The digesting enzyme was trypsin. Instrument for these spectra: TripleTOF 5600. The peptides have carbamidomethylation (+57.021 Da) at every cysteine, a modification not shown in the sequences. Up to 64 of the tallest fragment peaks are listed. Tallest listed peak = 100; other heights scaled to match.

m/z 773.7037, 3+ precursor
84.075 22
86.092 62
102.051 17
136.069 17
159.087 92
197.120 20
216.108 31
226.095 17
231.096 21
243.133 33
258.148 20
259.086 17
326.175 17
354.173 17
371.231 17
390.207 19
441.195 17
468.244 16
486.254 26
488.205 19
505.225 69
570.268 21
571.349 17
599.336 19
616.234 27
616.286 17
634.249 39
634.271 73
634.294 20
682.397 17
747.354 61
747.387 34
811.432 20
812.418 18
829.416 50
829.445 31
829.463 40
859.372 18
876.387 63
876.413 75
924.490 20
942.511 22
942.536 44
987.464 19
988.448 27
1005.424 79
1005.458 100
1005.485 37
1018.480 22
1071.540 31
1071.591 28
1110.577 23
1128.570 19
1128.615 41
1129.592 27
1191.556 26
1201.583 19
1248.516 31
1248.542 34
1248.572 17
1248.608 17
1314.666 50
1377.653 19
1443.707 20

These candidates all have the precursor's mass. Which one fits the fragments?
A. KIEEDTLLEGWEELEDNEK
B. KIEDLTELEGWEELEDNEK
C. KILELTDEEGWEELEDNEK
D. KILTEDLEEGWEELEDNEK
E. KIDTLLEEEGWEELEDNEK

Chosen: B (KIEDLTELEGWEELEDNEK). Looking at matched b and y ions, we get 13 for A, 15 for B, 11 for C, 11 for D and 12 for E.

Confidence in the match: 99%
Peak assignments: 258.148: y2-H2O, 371.231: b3, 468.244: b4-H2O, 486.254: b4, 488.205: y4-NH3, 505.225: y4, 599.336: b5, 634.271: y5, 747.354: y6, 811.432: b7-H2O, 812.418: b7-NH3, 829.416: b7, 859.372: y7-NH3, 876.387: y7, 924.490: b8-H2O, 942.511: b8, 1005.424: y8, 1071.540: b9, 1110.577: b10-H2O, 1128.570: b10, 1248.542: y10, 1314.666: b11, 1443.707: b12